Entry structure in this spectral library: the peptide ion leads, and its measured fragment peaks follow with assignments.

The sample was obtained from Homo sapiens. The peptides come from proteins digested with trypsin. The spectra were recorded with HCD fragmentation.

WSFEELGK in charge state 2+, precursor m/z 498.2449
102.055|7% [immonium E]
110.071|14%
113.071|8%
120.081|62% [immonium F]
129.102|36% [y1-H2O]
130.065|37%
130.086|11% [y1-NH3]
131.082|22%
132.081|29%
136.076|19%
141.066|8%
143.118|14%
147.113|21% [y1]
156.080|7%
157.097|8%
158.092|6%
159.077|14%
159.091|100% [immonium W]
170.060|43%
171.149|34%
175.119|37%
186.123|14% [y2-H2O]
187.107|8% [y2-NH3]
199.144|12%
199.180|6%
201.102|6%
201.123|6%
204.134|39% [y2]
211.144|6%
214.118|20%
229.097|9%
235.107|12%
255.145|14%
257.091|14%
259.092|8%
273.119|7%
313.186|8%
317.218|17% [y3]
361.183|6%
376.165|10%
402.213|7%
406.161|7% [internal-FEE]
446.196|11%
446.260|14% [y4]
458.199|20%
472.176|7%
475.224|10%
489.730|8% [prec-NH3 2+]
493.192|9% [internal-SFEE]
526.182|7%
544.244|7%
557.289|8% [y5-H2O]
562.258|34%
568.204|6%
571.245|10%
575.304|14% [y5]
586.215|9%
612.350|15%
683.387|6%
712.323|6%
722.371|32% [y6]
797.426|9%
809.402|47% [y7]
819.387|6%
Confidence: 0.99

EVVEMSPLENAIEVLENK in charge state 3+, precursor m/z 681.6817
102.055|21% [a1]
120.081|29%
129.102|20% [y1-H2O]
136.076|13%
143.118|26%
157.098|10%
171.113|12%
175.119|27%
183.113|13%
183.149|18%
185.092|56%
201.123|56% [a2]
210.025|11%
211.108|9% [b2-H2O]
211.144|16%
212.103|35%
226.082|16%
227.093|10%
229.118|56% [b2]
239.095|11%
243.134|16%
244.129|9% [y2-NH3]
256.165|37%
261.155|32% [y2]
284.160|30%
286.139|21%
310.176|17% [b3-H2O]
325.186|25%
338.181|39%
342.201|13% [internal-IEV]
350.170|11%
372.188|12% [y3-H2O]
390.198|19% [y3]
439.218|18% [b4-H2O]
451.267|16%
454.228|14% [internal-PLEN]
457.228|24% [b4]
468.208|12%
469.212|17%
486.222|9%
503.281|26% [y4]
525.264|12% [internal-PLENA]
565.353|16%
568.316|16%
602.348|34% [y5]
612.300|13%
616.433|11%
657.290|16% [b6-H2O]
675.300|16% [b6]
684.867|13% [y12 2+]
728.413|22%
731.394|63% [y6]
732.386|9%
844.471|27% [y7]
875.480|24%
915.504|18% [y8]
961.504|13%
962.514|16%
963.514|31%
1029.549|16% [y9]
1076.528|13%
1077.541|47%
1078.545|100%
1213.273|9%
Confidence: 0.99

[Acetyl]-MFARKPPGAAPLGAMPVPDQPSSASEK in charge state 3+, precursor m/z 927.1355
110.072|8%
116.166|5%
120.081|20% [immonium F]
129.102|12% [y1-H2O]
130.086|5% [y1-NH3]
137.958|5%
147.113|10% [y1]
169.133|20% [internal-PV-CO]
183.149|14% [internal-PL-CO]
197.128|14% [internal-PV]
211.144|10% [internal-PL]
268.165|9% [internal-PLG]
321.126|8% [b2]
339.202|18% [internal-APLG]
341.145|14% [internal-PDQ]
363.188|5% [y3]
394.203|6%
470.243|8% [internal-PLGAM]
521.287|7%
523.243|27% [y10 2+]
535.283|13% [b10 2+]
548.265|14% [b4]
569.815|6%
583.811|9% [b11 2+]
621.305|6% [y12 2+]
626.355|10%
640.349|13% [b12 2+]
640.850|13% [b12 2+ isotope]
668.863|8% [b13 2+]
669.367|9% [b13 2+ isotope]
676.361|11% [b5]
687.326|6% [y7-H2O]
690.385|17%
690.885|17%
704.381|41% [b14 2+]
705.342|38% [y7]
731.902|15%
732.405|16%
734.382|6%
755.903|10%
756.405|11%
769.901|34% [b15 2+]
770.403|47% [b15 2+ isotope]
816.373|13% [y8-NH3]
818.932|7%
833.398|15% [y8]
840.506|5%
856.420|7%
867.963|10% [b17 2+]
868.463|15% [b17 2+ isotope]
998.520|6% [b9]
1027.467|6% [y10-H2O]
1041.564|10% [a10]
1045.479|98% [y10]
1069.562|26% [b10]
1144.543|7% [y11]
1241.601|100% [y12]
1372.643|10% [y13]
1407.761|7% [b14]
1408.763|7% [b14 isotope]
1500.701|9% [y15]
1510.806|6% [a15]
1538.798|14% [b15]
1539.799|15% [b15 isotope]
Confidence: 0.99